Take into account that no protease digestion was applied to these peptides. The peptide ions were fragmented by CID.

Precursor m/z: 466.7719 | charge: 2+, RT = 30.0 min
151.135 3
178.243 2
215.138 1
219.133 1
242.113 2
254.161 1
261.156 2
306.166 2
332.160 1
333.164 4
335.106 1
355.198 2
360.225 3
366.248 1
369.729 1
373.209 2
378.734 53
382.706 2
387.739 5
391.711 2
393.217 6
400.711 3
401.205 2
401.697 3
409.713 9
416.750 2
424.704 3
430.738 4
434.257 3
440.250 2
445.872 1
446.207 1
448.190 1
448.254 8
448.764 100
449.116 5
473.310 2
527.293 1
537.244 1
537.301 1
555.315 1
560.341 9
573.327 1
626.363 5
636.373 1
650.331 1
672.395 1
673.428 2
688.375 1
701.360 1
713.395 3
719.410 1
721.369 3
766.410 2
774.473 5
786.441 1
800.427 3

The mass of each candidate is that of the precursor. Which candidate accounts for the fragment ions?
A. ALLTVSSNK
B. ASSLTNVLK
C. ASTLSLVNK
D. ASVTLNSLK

Option C. The matched b and y ions number 3 for A, 4 for B, 11 for C and 3 for D.

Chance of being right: 99%
What each peak is: 261.156 = y2+ +NK | 360.225 = y3+ +V | 473.310 = y4+ +L | 560.341 = y5+ +S | 673.428 = y6+ +L | 774.473 = y7+ +T | 387.739 = y7++ | 373.209 = b4+ | 573.327 = b6+ +SL | 672.395 = b7+ +V | 786.441 = b8+ +N | 378.734 = y7-H2O++ | 242.113 = b3-H2O+ | 355.198 = b4-H2O+ | 555.315 = b6-H2O+